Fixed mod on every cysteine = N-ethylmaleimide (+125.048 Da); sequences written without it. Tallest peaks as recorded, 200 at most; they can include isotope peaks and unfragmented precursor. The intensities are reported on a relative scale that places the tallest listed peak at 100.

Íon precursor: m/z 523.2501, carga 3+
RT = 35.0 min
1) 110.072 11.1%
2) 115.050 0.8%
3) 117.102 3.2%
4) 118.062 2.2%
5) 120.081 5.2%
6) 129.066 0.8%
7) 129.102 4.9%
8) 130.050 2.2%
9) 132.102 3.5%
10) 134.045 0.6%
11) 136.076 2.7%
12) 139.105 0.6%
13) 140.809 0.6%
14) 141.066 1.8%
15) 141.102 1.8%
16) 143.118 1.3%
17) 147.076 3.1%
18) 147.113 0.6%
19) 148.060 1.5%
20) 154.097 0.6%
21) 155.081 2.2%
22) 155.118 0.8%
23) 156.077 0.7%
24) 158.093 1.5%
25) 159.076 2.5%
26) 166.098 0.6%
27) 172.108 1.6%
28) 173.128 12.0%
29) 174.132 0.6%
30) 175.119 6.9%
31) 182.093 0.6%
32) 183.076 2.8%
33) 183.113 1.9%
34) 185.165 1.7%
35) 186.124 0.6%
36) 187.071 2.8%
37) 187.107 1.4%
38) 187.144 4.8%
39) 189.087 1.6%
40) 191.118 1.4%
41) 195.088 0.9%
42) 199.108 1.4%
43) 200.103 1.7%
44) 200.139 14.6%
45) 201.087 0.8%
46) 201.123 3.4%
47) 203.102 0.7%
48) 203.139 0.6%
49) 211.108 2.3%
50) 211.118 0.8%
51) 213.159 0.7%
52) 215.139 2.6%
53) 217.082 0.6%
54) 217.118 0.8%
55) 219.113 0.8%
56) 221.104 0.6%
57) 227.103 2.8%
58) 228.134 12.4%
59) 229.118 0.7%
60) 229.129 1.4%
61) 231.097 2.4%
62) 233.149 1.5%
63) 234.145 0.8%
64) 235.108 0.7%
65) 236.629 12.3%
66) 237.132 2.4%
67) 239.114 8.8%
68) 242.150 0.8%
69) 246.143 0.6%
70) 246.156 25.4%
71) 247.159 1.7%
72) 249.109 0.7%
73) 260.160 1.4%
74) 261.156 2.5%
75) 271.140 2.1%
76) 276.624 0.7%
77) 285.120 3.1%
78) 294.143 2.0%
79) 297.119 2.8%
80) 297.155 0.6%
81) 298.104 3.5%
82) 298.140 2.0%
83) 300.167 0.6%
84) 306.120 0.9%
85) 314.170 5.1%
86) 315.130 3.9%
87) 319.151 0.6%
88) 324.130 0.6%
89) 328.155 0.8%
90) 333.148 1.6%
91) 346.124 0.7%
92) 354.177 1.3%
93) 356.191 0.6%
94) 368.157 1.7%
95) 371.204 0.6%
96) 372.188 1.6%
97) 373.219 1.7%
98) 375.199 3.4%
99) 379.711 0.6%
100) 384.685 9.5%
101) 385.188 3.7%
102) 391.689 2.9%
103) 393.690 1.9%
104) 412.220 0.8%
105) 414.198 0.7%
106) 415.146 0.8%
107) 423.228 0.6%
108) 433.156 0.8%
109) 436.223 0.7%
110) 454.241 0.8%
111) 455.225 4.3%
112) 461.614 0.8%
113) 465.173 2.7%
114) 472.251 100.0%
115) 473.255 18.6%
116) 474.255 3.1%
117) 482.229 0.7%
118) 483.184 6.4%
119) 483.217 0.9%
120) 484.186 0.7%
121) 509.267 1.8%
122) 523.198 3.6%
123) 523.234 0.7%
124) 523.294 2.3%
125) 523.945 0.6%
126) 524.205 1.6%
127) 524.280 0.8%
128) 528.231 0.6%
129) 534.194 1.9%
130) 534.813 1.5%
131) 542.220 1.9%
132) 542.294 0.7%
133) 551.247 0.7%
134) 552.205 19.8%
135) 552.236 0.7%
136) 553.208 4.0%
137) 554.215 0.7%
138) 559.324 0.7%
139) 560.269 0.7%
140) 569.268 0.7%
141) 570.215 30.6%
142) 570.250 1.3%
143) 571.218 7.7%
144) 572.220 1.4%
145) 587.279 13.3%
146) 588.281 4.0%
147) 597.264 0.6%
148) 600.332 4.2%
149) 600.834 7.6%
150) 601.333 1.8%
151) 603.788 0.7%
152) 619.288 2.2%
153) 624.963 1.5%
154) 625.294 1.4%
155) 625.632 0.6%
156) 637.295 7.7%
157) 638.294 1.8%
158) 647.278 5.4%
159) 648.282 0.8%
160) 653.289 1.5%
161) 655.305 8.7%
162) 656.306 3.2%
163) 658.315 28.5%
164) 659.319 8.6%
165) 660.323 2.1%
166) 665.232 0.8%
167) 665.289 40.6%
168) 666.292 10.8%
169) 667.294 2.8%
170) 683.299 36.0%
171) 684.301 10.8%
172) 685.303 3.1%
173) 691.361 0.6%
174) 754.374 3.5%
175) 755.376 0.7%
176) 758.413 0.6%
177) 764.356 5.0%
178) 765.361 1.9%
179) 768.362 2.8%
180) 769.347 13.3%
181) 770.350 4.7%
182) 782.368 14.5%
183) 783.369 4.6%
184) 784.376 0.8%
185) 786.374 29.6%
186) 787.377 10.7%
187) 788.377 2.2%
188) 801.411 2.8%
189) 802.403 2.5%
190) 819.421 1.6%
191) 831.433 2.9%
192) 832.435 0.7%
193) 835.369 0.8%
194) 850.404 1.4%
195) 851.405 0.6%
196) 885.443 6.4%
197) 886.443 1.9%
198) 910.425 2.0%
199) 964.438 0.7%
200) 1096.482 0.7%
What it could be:
1. HTEDSIVQADPEAR | high, 99%
Formula: C64H102N20O26
Intensity explained: 79%
Backbone bonds with an ion: 12 of 13
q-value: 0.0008
Cleavage: one end was not made by the enzyme
Peak assignments: 175.119 y1 +R, 246.156 y2 +A, 375.199 y3 +E, 472.251 y4 +P, 236.629 y4^2+, 587.279 y5 +D, 294.143 y5^2+, 658.315 y6 +A, 786.374 y7 +Q, 393.690 y7^2+, 885.443 y8 +V, 239.114 b2 +HT, 368.157 b3 +E, 483.184 b4 +D, 570.215 b5 +S, 683.299 b6 +I, 782.368 b7 +V, 391.689 b7^2+, 910.425 b8 +Q, 1096.482 b10 +AD, 158.093 y1-NH3, 229.129 y2-NH3, 454.241 y4-H2O, 455.225 y4-NH3, 569.268 y5-H2O, 570.250 y5-NH3, 768.362 y7-H2O, 769.347 y7-NH3, 384.685 y7-H2O^2+, 221.104 b2-H2O, 465.173 b4-H2O, 552.205 b5-H2O, 665.289 b6-H2O, 333.148 b6-H2O^2+, 764.356 b7-H2O, 964.438 b9-NH3, 482.229 b9-H2O^2+, 653.289 b12-NH3^2+, 211.118 a2, 542.220 a5, 655.305 a6, 754.374 a7, 784.376 prec^2+, 159.076 int. AD-CO, 172.108 int. QA-CO, 173.128 int. SI-CO, 183.076 int. EA-H2O, 183.113 int. SI-H2O, 185.165 int. IV-CO, 187.071 int. AD, 199.108 int. PE-CO, 200.103 int. QA, 200.139 int. VQ-CO, 201.087 int. EA, 201.123 int. SI, 203.102 int. TE-CO, 213.159 int. IV, 227.103 int. PE, 228.134 int. VQ, 231.097 int. TE, 298.140 int. PEA, 315.130 int. QAD, 346.124 int. TED, 414.198 int. VQAD, 433.156 int. TEDS, 110.072 imm(H), 174.132 int. SI-CO isotope, 237.132 y4^2+ isotope, 247.159 y2 isotope, 385.188 y7-H2O^2+ isotope, 473.255 y4 isotope, 474.255 y4 2nd isotope, 484.186 b4 isotope, 553.208 b5-H2O isotope, 554.215 b5-H2O 2nd isotope, 571.218 b5 isotope, 572.220 b5 2nd isotope, 588.281 y5 isotope, 656.306 a6 isotope, 659.319 y6 isotope, 660.323 y6 2nd isotope, 666.292 b6-H2O isotope, 667.294 b6-H2O 2nd isotope, 684.301 b6 isotope, 685.303 b6 2nd isotope, 755.376 a7 isotope, 765.361 b7-H2O isotope, 770.350 y7-NH3 isotope, 783.369 b7 isotope, 787.377 y7 isotope, 788.377 y7 2nd isotope, 886.443 y8 isotope

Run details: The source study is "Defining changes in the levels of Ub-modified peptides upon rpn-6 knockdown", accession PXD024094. Sample from Caenorhabditis elegans. Sample details: material: whole worms; genotype: wild type; time: day 5 of adulthood; extract: diGly (K-ε-GG) peptide enrichment; treatment: rpn-6 RNAi. Peptides were produced with trypsin as the protease. These are HCD spectra acquired on Q Exactive HF.